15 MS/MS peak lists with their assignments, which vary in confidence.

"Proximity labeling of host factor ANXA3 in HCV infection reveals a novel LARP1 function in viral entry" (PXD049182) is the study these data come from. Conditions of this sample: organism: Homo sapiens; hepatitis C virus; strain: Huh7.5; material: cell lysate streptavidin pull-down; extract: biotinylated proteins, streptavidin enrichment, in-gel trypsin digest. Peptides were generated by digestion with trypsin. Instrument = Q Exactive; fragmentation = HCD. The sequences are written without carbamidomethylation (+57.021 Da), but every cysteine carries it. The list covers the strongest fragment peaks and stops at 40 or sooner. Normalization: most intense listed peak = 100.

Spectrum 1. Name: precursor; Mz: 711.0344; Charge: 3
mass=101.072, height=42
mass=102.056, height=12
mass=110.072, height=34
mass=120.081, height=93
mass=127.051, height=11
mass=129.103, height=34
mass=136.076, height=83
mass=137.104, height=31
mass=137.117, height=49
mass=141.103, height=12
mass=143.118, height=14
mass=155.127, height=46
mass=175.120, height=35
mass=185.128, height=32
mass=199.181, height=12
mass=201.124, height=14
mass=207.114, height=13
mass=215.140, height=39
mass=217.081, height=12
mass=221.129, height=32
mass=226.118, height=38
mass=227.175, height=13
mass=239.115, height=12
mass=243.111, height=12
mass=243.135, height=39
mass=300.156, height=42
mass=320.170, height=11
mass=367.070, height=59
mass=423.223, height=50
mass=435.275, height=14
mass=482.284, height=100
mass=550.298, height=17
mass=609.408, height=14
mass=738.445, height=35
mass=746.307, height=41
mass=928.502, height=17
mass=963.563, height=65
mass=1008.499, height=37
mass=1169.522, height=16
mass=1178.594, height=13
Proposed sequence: GDSFTHTPPLDPQELDILK(+8.01) [0.90]
Molecular formula: C89[13C]6H147N21[15N]2O32 | Monoisotopic mass: 2130.0724 Da | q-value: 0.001 | From protein: Epidermal growth factor receptor (EGFR, P00533)
Peak labels: y1 (155.127), y5 (609.408), y6 (738.445), y8 (963.563), y8^2 (482.284), b7 (746.307), y1-H2O (137.117), internal PPLD (423.223), Q immonium (101.072), E immonium (102.056), H immonium (110.072), F immonium (120.081)

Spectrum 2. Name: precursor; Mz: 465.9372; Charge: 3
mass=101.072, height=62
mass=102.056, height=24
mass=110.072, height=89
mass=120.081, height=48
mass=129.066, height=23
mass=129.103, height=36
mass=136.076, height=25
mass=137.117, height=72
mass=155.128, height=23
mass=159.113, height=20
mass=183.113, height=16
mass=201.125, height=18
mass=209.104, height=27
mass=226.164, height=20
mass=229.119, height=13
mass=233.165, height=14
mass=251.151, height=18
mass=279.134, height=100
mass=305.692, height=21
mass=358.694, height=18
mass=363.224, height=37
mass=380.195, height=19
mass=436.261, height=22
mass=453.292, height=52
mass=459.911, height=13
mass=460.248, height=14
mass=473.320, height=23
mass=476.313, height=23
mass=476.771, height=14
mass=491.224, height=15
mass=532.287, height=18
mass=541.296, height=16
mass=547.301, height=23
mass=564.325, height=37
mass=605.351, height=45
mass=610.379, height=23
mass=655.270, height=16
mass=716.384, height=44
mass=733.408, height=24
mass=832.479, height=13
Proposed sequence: K(+8.01)LDAQVQELHAK(+8.01) [0.99]
Molecular formula: C48[13C]12H102N14[15N]4O19 | Monoisotopic mass: 1394.7853 Da | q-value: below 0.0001 | From protein: Myosin-10 (MYH10, P35580)
Peak labels: y1 (155.128), y2 (226.164), y3 (363.224), y4 (476.313), y5 (605.351), y6 (733.408), y7 (832.479), b4 (436.261), b5 (564.325), y1-H2O (137.117), y6-NH3 (716.384), y6-NH3^2 (358.694), b5-NH3 (547.301), internal ELH (380.195), Q immonium (101.072), E immonium (102.056), H immonium (110.072)

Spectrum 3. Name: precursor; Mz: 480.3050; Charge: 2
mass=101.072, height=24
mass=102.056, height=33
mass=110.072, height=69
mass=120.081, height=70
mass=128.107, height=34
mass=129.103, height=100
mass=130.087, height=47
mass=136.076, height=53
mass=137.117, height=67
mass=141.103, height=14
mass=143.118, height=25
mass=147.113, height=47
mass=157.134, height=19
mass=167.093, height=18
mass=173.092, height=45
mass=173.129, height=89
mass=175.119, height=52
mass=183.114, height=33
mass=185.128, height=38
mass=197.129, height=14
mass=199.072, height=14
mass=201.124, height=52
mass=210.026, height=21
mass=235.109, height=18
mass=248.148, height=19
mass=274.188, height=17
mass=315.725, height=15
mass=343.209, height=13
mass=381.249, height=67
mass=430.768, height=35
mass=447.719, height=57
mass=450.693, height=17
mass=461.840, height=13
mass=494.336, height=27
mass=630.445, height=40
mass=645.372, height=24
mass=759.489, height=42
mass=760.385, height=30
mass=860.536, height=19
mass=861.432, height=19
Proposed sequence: VTEK(+8.01)IPVR(+10.01) [0.99]
Molecular formula: C30[13C]12H76N6[15N]6O12 | Monoisotopic mass: 958.5930 Da | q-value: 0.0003 | From protein: Heterogeneous nuclear ribonucleoprotein U (HNRNPU, Q00839)
Peak labels: y1 (185.128), y3 (381.249), y4 (494.336), y5 (630.445), y5^2 (315.725), y6 (759.489), y7 (860.536), y7^2 (430.768), b2 (201.124), b2-H2O (183.114), a2 (173.129), E immonium (102.056)

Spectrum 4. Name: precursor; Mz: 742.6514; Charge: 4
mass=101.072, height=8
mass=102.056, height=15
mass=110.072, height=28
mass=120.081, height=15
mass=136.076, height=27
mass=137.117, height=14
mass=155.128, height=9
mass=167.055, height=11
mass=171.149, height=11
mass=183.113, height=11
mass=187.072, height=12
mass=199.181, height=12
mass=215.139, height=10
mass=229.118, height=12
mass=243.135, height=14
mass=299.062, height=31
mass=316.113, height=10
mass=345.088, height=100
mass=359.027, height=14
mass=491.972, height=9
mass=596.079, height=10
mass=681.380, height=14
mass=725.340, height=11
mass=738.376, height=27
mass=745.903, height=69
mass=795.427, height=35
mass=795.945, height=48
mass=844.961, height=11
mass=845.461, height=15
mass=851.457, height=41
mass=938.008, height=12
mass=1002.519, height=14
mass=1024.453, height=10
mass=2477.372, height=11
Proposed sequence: IK(+8.01)EETEIIEGEVVEIQIDR(+10.01)PATGTGSK(+8.01) [0.90]
Molecular formula: C108[13C]18H213N25[15N]8O47 | Monoisotopic mass: 2966.5658 Da | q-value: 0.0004 | From protein: RuvB-like 2 (RUVBL2, Q9Y230)
Peak labels: y1 (155.128), y13^2 (681.380), y14^2 (745.903), y15^2 (795.427), y16^2 (844.961), y18^2 (938.008), y19^2 (1002.519), b6 (738.376), b7 (851.457), y1-H2O (137.117), internal EGE (316.113), Q immonium (101.072), E immonium (102.056), y16^2 iso1 (845.461)

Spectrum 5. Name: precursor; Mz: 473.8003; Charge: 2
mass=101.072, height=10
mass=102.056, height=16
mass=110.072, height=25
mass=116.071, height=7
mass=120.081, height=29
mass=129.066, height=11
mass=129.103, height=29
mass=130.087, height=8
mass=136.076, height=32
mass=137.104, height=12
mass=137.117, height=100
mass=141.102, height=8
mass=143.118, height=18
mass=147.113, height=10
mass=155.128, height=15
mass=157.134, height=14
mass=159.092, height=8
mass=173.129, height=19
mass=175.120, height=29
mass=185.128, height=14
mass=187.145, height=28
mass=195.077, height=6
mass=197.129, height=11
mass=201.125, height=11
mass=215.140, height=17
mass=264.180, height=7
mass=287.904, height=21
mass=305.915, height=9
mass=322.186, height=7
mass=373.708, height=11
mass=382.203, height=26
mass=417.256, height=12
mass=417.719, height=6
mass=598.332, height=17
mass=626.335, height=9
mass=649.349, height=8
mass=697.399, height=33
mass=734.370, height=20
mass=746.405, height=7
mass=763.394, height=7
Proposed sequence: IK(+8.01)VSGLGEK(+8.01) [0.85]; else something unlisted [0.15]
Molecular formula: C29[13C]12H75N7[15N]4O13 | Monoisotopic mass: 945.5830 Da | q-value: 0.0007 | From protein: Filamin-A (FLNA, P21333)
Peak labels: y1 (155.128), y6 (598.332), y7 (697.399), y8^2 (417.256), y1-H2O (137.117), E immonium (102.056)

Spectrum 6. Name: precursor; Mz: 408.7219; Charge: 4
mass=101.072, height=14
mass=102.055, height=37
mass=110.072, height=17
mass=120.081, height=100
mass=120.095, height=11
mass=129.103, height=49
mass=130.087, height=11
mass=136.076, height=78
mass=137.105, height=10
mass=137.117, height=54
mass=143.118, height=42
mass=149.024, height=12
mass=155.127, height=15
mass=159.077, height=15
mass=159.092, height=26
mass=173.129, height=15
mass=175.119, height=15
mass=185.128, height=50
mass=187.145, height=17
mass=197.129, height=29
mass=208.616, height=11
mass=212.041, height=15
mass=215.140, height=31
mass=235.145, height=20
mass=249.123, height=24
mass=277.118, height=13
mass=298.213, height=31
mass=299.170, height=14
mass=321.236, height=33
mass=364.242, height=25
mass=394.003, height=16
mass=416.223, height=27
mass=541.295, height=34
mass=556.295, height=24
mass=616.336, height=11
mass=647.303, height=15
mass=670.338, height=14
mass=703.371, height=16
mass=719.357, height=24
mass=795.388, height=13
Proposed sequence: K(+8.01)GVAINM(+15.99)VTEEDK(+8.01)R(+10.01) [0.60]; else something unlisted [0.40]
Peak labels: y1 (185.128), y2 (321.236), y6 (795.388), y11^2 (670.338), b4 (364.242), b12-H2O^2 (647.303), E immonium (102.055)

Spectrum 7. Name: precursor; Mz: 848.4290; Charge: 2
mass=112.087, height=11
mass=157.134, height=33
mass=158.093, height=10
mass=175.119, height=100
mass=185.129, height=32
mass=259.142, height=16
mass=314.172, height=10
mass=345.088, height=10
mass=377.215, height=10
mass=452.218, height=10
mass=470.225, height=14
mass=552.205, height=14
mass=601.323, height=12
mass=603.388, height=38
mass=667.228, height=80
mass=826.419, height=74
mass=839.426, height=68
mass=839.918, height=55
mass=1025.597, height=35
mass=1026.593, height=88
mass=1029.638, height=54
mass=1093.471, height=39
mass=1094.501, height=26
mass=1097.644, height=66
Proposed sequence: no peptide assigned

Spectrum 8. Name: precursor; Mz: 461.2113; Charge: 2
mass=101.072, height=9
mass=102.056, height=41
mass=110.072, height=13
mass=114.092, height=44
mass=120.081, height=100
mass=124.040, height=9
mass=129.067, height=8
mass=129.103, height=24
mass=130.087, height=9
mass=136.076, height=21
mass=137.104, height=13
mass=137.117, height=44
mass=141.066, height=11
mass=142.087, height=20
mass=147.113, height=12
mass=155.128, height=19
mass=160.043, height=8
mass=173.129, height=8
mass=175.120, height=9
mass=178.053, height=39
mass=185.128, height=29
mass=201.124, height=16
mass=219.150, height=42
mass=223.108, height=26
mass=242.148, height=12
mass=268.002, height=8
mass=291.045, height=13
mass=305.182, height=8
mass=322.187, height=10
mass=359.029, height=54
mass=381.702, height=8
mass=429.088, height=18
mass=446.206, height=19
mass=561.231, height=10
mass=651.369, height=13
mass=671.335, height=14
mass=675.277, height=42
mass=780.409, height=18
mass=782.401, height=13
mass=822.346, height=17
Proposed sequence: VFNDTCR(+10.01) [0.99]
Molecular formula: C31[13C]6H58N8[15N]4O13S | Monoisotopic mass: 920.4050 Da | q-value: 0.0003 | From protein: Leucine-rich PPR motif-containing protein, mitochondrial (LRPPRC, P42704)
Peak labels: y1 (185.128), y3 (446.206), y4 (561.231), y5 (675.277), y6 (822.346), a2 (219.150), F immonium (120.081)

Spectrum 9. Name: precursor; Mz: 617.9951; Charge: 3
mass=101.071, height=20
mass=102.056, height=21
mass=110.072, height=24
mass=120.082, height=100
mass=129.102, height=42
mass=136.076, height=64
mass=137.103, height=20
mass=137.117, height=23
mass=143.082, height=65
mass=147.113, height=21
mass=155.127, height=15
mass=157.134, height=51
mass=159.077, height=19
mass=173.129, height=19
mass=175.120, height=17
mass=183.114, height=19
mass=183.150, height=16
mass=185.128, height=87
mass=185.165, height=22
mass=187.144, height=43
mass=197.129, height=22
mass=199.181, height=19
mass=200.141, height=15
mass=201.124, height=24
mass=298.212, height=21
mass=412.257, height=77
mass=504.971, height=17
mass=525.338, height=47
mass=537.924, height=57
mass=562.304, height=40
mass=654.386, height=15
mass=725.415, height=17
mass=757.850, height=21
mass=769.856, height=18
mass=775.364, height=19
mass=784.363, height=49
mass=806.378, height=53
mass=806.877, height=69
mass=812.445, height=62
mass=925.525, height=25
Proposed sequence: ALEEQNELLSAELGGLR(+10.01) [0.99]
Molecular formula: C72[13C]6H132N18[15N]4O29 | Monoisotopic mass: 1850.9613 Da | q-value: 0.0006 | From protein: Nestin (NES, P48681)
Peak labels: y2 (298.212), y4 (412.257), y5 (525.338), y6 (654.386), y7 (725.415), y8 (812.445), y9 (925.525), b2 (185.128), a2 (157.134), Q immonium (101.071), E immonium (102.056)

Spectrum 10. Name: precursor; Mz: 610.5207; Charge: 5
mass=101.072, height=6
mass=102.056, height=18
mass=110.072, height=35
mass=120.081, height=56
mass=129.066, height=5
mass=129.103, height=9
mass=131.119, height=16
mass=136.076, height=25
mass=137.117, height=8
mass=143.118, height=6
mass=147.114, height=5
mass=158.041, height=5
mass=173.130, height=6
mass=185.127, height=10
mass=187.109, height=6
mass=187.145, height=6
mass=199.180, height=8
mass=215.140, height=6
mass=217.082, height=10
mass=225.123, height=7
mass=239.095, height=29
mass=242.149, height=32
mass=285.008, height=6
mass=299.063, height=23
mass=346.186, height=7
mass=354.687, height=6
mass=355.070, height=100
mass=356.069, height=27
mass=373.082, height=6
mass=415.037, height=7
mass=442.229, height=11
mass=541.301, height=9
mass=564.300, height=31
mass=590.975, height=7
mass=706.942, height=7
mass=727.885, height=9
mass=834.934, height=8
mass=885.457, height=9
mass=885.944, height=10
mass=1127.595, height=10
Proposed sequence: LQVEHTVTEEITDVDLVHAQIHVAEGR(+10.01) [0.90]
Molecular formula: C125[13C]6H212N34[15N]4O45 | Monoisotopic mass: 3047.5551 Da | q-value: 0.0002 | From protein: Pyruvate carboxylase, mitochondrial (PC, P11498)
Peak labels: y1 (185.127), y4 (442.229), y5 (541.301), y10 (1127.595), y10^2 (564.300), y13^2 (727.885), y15^2 (834.934), y16^2 (885.457), b2 (242.149), b6^2 (354.687), b2-NH3 (225.123), Q immonium (101.072), E immonium (102.056), H immonium (110.072)

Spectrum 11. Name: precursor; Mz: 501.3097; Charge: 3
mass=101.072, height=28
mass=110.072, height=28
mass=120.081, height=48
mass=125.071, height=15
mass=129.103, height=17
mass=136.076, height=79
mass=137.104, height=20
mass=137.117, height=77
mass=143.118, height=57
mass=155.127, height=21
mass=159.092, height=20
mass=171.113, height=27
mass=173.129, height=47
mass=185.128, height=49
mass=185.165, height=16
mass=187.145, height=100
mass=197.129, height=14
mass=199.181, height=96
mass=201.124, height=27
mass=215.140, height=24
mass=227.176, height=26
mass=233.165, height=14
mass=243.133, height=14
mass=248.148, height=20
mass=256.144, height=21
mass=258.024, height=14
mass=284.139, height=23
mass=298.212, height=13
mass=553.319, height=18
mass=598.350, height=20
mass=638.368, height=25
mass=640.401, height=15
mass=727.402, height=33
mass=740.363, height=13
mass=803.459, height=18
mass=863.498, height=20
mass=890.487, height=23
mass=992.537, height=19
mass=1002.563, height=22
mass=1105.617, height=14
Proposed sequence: LIAVLEK(+8.01)ETAQLR(+10.01) [0.99]
Molecular formula: C54[13C]12H118N12[15N]6O20 | Monoisotopic mass: 1500.8994 Da | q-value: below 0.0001 | From protein: Tax1-binding protein 1 (TAX1BP1, Q86VP1)
Peak labels: y1 (185.128), y5 (598.350), y6 (727.402), y7 (863.498), y8 (992.537), y9 (1105.617), y9^2 (553.319), y11^2 (638.368), b2 (227.176), b3 (298.212), a2 (199.181), Q immonium (101.072)

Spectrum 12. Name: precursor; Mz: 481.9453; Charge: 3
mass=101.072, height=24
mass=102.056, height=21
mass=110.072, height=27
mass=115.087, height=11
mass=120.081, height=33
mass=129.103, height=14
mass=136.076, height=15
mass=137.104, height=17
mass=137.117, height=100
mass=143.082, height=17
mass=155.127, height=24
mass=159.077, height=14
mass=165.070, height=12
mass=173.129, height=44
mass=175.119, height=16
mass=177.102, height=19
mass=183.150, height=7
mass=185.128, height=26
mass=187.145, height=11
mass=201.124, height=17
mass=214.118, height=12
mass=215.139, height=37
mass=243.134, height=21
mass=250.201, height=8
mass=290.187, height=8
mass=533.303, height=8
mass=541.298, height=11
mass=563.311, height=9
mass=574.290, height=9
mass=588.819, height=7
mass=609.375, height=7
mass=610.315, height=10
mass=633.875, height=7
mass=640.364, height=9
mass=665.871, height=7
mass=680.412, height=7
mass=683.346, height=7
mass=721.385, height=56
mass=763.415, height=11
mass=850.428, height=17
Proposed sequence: LK(+8.01)GK(+8.01)DM(+15.99)VVDIQR(+10.01) [0.75]; else something unlisted [0.25]
Peak labels: y1 (185.128), y4 (541.298), y5 (640.364), y11^2 (665.871), b2 (250.201), y11-CH4SO^2 (633.875), Q immonium (101.072)

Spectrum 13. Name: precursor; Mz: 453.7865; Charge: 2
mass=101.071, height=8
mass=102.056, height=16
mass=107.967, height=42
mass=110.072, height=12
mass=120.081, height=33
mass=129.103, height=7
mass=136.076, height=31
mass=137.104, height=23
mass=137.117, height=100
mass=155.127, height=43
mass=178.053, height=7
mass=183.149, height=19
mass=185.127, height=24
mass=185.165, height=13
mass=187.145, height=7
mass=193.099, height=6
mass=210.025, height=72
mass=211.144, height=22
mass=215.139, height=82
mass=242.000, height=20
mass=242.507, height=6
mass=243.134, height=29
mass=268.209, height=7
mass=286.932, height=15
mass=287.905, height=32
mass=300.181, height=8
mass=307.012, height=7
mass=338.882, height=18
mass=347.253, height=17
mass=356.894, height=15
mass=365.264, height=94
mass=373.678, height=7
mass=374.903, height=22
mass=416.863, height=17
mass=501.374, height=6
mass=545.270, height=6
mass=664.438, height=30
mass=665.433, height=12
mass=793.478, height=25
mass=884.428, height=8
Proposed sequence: LEYK(+8.01)PIK(+8.01) [0.99]
Molecular formula: C31[13C]12H71N5[15N]4O11 | Monoisotopic mass: 905.5557 Da | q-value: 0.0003 | From protein: Pyruvate carboxylase, mitochondrial (PC, P11498)
Peak labels: y1 (155.127), y2 (268.209), y3 (365.264), y4 (501.374), y5 (664.438), y6 (793.478), b2 (243.134), y1-H2O (137.117), y3-H2O (347.253), a2 (215.139), E immonium (102.056), Y immonium (136.076)

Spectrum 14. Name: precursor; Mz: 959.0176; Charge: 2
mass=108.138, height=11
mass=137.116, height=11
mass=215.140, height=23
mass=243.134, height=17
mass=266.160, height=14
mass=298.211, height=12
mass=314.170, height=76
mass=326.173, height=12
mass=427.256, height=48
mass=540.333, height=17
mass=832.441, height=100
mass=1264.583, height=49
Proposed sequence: ELAILLGM(+15.99)LDPAEK(+8.01)DEK(+8.01) [0.90]
Molecular formula: C71[13C]12H141N15[15N]4O29S | Monoisotopic mass: 1916.0147 Da | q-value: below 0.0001 | From protein: Peroxiredoxin-6 (PRDX6, P30041)
Peak labels: y7 (832.441), y11 (1264.583), b2 (243.134), b3 (314.170), b4 (427.256), b5 (540.333), y1-H2O (137.116), y2-H2O (266.160), a2 (215.140), internal LAI (298.211), internal LDP (326.173)

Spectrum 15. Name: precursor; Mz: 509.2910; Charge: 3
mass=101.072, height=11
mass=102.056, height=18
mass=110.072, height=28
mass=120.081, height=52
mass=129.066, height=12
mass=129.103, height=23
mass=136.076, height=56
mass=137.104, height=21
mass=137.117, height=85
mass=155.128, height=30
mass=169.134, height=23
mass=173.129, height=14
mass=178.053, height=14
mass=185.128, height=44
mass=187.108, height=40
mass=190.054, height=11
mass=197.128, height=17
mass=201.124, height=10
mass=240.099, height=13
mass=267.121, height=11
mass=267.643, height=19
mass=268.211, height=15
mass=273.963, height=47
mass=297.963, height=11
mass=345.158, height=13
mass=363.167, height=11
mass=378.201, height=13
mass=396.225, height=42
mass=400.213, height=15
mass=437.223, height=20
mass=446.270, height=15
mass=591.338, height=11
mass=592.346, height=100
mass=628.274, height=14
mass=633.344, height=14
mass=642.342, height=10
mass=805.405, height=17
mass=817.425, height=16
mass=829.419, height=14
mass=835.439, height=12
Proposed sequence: K(+8.01)GDGAPVTTVPVPNR(+10.01) [0.90]
Molecular formula: C53[13C]12H110N14[15N]6O21 | Monoisotopic mass: 1524.8379 Da | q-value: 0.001 | From protein: AT-rich interactive domain-containing protein 3B (ARID3B, Q8IVW6)
Peak labels: y1 (185.128), y3 (396.225), y5 (592.346), b5 (437.223), b6^2 (267.643), b7 (633.344), b9 (835.439), b9-H2O (817.425)